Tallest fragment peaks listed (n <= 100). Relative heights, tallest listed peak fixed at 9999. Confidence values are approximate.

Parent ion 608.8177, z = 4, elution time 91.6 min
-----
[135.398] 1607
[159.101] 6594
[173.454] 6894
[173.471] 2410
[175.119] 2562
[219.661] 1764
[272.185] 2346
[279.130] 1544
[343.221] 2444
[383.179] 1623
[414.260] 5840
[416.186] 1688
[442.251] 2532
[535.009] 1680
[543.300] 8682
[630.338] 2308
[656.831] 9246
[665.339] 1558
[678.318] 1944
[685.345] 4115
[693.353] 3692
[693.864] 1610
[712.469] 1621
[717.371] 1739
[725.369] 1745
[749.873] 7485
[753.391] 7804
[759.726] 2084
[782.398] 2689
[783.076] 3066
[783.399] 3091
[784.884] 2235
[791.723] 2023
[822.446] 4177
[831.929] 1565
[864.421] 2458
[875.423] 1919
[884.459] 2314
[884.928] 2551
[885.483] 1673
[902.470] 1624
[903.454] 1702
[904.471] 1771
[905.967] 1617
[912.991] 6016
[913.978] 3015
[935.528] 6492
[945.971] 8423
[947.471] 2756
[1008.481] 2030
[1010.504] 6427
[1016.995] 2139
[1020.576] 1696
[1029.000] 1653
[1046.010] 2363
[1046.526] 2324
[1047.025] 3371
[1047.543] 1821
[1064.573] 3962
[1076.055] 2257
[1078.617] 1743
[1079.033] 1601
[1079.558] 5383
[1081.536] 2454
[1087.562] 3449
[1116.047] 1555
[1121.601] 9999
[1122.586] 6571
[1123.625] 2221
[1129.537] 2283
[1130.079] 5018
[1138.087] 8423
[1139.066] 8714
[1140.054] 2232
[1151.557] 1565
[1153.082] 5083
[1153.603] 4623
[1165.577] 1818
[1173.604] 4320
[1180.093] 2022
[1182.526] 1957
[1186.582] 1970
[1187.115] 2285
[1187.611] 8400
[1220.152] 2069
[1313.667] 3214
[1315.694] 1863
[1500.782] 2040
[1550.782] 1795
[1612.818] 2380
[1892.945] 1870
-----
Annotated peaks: z1 (159.101); y1 (175.119); z2 (272.185); z3 (343.221); z4 (414.260); z8++ (442.251); z5 (543.300); z6 (630.338); z12++ (656.831); c6-H (665.339); z13++ (685.345); z14++ (749.873); z20+++ (753.391); z21+++ (782.398); c7 (822.446); z16++ (884.459); c16++ (902.470); c8 (935.528); c17++ (945.971); c18++ (1010.504); c19++ (1046.010); c9 (1064.573); z19++ (1079.033); c20++ (1081.536); c10 (1121.601); c21++ (1138.087); z12+H (1313.667); c14 (1550.782); z15+H (1612.818)
ID: ASTEFLRLEGTPAC[Carbamidomethyl]RPSEAALR
Certainty: 99%
Mods: carbamidomethylation on C14
Error: +5.7 ppm
Intensity explained: 44%
Bond coverage: 15 of 21
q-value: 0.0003
Precursor neutral mass: 2431.242 Da

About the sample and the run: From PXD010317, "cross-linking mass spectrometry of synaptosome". organism=Mus musculus. The peptides come from proteins digested with trypsin. Spectra from LTQ Orbitrap Elite, fragmentation method ETD.